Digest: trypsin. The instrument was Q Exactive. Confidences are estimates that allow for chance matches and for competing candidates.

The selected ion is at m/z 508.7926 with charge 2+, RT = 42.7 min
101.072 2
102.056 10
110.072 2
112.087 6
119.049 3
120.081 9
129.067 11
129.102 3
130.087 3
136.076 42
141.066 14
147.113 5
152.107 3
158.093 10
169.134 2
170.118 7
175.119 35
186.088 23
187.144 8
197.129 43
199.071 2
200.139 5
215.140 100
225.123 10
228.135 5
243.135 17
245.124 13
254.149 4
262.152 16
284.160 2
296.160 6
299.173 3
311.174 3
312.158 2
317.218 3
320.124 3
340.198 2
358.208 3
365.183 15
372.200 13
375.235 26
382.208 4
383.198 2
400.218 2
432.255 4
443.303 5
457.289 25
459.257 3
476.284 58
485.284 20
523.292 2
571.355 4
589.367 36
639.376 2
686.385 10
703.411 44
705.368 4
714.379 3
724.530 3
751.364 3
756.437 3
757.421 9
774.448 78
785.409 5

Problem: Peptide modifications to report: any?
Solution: Negative.

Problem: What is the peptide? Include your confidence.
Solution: ELANLTLSR (near certain)

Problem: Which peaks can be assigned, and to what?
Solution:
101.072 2 ?
102.056 10 a1
110.072 2 ?
112.087 6 imm(R-NH3)
119.049 3 ?
120.081 9 ?
129.067 11 ?
129.102 3 ?
130.087 3 ?
136.076 42 ?
141.066 14 ?
147.113 5 ?
152.107 3 ?
158.093 10 y1-NH3
169.134 2 ?
170.118 7 ?
175.119 35 y1
186.088 23 int(AN)
187.144 8 ?
197.129 43 ?
199.071 2 ?
200.139 5 int(NL-CO)
215.140 100 a2
225.123 10 b2-H2O
228.135 5 int(NL)
243.135 17 b2
245.124 13 y2-NH3
254.149 4 ?
262.152 16 y2
284.160 2 ?
296.160 6 b3-H2O
299.173 3 int(LAN)
311.174 3 ?
312.158 2 ?
317.218 3 ?
320.124 3 ?
340.198 2 ?
358.208 3 y3-NH3
365.183 15 ?
372.200 13 ?
375.235 26 y3
382.208 4 ?
383.198 2 ?
400.218 2 int(ANLT)
432.255 4 ?
443.303 5 ?
457.289 25 ?
459.257 3 y4-NH3
476.284 58 y4
485.284 20 ?
523.292 2 b5-H2O
571.355 4 y5-H2O
589.367 36 y5
639.376 2 ?
686.385 10 y6-NH3
703.411 44 y6
705.368 4 ?
714.379 3 ?
724.530 3 ?
751.364 3 ?
756.437 3 y7-H2O
757.421 9 y7-NH3
774.448 78 y7
785.409 5 ?

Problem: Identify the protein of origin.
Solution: DUF5640 domain-containing protein (HMPREF9195_00540, A0AA87TFS2, Treponema medium), residues 186 to 194.

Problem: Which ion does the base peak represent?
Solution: The m/z 215.140 peak is a2, meaning the first 2 residues (EL), charge 1+, minus CO.